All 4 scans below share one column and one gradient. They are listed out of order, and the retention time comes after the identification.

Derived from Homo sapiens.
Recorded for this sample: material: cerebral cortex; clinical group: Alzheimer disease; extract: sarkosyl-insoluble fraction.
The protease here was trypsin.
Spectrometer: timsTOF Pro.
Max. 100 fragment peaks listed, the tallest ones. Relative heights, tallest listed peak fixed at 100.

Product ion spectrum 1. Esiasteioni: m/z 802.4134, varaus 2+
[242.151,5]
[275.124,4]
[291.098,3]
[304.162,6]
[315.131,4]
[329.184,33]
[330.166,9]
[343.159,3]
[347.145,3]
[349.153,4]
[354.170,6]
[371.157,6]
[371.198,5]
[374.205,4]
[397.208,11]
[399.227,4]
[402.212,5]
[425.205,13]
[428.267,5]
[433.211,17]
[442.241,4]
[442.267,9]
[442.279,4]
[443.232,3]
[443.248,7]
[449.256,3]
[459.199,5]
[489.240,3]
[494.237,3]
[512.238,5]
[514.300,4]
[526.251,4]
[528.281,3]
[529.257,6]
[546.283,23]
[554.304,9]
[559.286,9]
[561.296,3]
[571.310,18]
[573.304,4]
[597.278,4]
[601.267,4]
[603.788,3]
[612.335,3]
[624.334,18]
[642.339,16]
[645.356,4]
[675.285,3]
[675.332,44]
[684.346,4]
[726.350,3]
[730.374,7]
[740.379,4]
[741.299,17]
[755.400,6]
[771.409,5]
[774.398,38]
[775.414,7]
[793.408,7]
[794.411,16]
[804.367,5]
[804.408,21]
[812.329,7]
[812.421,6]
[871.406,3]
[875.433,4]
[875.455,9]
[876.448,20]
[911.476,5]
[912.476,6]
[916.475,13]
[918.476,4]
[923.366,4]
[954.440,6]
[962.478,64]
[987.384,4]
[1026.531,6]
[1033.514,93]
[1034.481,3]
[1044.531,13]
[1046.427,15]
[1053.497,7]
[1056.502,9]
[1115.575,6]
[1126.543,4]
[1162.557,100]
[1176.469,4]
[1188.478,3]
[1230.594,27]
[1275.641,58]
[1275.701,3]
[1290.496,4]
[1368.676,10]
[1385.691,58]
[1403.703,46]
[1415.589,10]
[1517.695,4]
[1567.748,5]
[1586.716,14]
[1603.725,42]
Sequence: TVQIEASTVEIEER, confident
Assignments: 242.151 QI internal, 304.162 y2, 329.184 b3, 330.166 TVE internal, 433.211 y3, 442.267 b4, 443.248 TVEI internal, 528.281 y4-18, 529.257 y4-17, 546.283 y4, 571.310 b5, 624.334 b6-18, 642.339 b6, 675.332 y5, 774.398 y6, 793.408 precursor-18(2+), 812.421 b8-18, 875.455 y7, 911.476 b9-18, 912.476 b9-17, 962.478 y8, 1033.514 y9, 1162.557 y10, 1275.641 y11, 1385.691 y12-18, 1403.703 y12
Probable co-eluting peptide: M[Oxidation]LIDAQAEAAEQLGK (2+), giving 489.240 b4, 645.356 y6, 916.475 y9, 1044.531 y10, 1115.575 y11, 1230.594 y12
Retention time: 53.1 min

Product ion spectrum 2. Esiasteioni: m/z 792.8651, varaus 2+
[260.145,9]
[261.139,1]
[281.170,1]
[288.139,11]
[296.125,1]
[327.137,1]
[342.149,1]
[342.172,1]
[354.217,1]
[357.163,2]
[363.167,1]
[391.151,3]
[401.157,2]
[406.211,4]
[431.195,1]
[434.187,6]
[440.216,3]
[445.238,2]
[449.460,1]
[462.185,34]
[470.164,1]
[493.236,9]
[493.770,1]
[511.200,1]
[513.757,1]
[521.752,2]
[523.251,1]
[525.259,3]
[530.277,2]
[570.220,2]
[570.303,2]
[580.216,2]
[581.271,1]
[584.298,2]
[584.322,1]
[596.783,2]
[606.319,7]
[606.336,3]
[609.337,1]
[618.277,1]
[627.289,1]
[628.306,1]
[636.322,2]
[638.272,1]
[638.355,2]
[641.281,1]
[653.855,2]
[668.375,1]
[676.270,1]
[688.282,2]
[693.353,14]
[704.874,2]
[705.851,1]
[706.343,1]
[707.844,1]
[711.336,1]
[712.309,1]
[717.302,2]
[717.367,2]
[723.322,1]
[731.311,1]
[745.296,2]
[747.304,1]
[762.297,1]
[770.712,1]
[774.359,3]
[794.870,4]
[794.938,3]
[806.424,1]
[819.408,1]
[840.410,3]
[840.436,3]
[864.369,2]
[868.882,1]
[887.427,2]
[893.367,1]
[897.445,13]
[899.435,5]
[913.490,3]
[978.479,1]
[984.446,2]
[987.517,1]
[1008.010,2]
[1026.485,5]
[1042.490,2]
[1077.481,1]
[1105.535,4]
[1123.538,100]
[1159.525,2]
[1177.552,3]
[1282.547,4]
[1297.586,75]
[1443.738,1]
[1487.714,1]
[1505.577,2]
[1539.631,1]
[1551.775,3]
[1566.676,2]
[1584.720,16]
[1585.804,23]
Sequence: C[Propionamide]LC[Propionamide]PEGFSLSSSGR, confident
Assignments: 260.145 a2, 288.139 b2, 406.211 y4, 431.195 PEGF internal, 434.187 a3, 440.216 y9-18(2+), 462.185 b3, 493.236 y5, 606.319 y6, 688.282 b5, 693.353 y7, 717.302 a6, 745.296 b6, 840.410 y8, 897.445 y9, 1026.485 y10, 1105.535 y11-18, 1123.538 y11, 1297.586 y12, 1584.720 precursor
Retention time: 54.5 min

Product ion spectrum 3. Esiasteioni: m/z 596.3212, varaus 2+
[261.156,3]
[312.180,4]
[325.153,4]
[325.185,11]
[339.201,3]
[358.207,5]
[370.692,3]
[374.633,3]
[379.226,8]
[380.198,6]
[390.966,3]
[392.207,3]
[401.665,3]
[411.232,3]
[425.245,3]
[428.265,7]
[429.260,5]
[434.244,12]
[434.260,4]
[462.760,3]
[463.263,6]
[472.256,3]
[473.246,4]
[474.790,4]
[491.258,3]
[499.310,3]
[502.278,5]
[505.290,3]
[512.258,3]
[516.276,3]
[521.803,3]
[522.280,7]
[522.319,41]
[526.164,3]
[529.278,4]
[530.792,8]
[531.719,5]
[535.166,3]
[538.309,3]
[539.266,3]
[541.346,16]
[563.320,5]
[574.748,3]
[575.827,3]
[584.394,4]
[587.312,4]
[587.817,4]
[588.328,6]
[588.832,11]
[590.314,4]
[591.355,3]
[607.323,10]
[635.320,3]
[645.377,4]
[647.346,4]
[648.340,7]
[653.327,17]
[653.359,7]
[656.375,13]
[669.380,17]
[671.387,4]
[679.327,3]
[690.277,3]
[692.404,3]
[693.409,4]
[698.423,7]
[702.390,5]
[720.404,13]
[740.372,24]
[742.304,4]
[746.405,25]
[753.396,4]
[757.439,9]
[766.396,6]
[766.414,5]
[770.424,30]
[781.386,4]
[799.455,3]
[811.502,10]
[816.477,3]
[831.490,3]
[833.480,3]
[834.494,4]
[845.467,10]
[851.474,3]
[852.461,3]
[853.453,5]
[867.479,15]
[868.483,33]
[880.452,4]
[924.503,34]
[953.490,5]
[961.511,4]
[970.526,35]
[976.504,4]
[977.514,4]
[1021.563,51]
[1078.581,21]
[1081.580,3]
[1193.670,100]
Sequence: [Acetyl]-AGPGPTFPLHR, confident
Assignments: 312.180 y2, 325.153 b4, 425.245 y7-18(2+), 434.244 y7(2+), 462.760 y8(2+), 502.278 y9-18(2+), 505.290 y4-17, 522.319 y4, 530.792 y10-18(2+), 587.312 precursor-18(2+), 587.817 precursor-18(2+) 13C, 669.380 y5, 753.396 y6-17, 770.424 y6, 852.461 a9, 867.479 y7, 880.452 b9, 924.503 y8, 1021.563 y9, 1078.581 y10
Retention time: 50.4 min

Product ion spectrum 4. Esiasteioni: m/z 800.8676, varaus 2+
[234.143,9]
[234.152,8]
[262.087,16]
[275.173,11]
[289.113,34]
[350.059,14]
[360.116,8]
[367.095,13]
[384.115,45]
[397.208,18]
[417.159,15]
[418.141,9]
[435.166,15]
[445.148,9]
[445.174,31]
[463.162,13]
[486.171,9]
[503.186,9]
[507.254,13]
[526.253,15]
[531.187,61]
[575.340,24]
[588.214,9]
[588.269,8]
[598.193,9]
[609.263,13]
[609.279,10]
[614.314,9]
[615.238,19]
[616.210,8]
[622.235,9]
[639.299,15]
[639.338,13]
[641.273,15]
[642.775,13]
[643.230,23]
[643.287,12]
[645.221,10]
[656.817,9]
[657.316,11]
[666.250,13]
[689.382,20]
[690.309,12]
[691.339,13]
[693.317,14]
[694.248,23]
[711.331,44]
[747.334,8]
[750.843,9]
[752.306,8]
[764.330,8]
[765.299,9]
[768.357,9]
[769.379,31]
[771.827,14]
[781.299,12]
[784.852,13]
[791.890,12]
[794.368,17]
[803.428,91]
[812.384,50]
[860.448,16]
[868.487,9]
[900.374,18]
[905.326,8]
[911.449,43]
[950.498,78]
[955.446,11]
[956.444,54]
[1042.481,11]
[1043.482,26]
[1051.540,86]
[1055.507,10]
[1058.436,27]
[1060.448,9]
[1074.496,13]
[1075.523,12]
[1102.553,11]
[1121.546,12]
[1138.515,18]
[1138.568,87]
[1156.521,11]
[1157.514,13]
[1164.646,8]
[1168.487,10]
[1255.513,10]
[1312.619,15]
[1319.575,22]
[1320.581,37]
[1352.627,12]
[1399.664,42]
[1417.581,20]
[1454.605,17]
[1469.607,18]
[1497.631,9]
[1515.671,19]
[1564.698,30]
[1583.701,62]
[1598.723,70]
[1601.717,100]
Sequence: SNSC[Propionamide]STFNNDILSK, confident
Assignments: 234.143 y2, 289.113 b3, 435.166 a4, 445.148 b4-18, 463.162 b4, 575.340 y5, 656.817 y11(2+), 657.316 y11(2+) 13C, 689.382 y6, 803.428 y7, 950.498 y8, 1051.540 y9, 1121.546 y10-17, 1138.568 y10, 1312.619 y11, 1399.664 y12, 1454.605 b13
Retention time: 42.5 min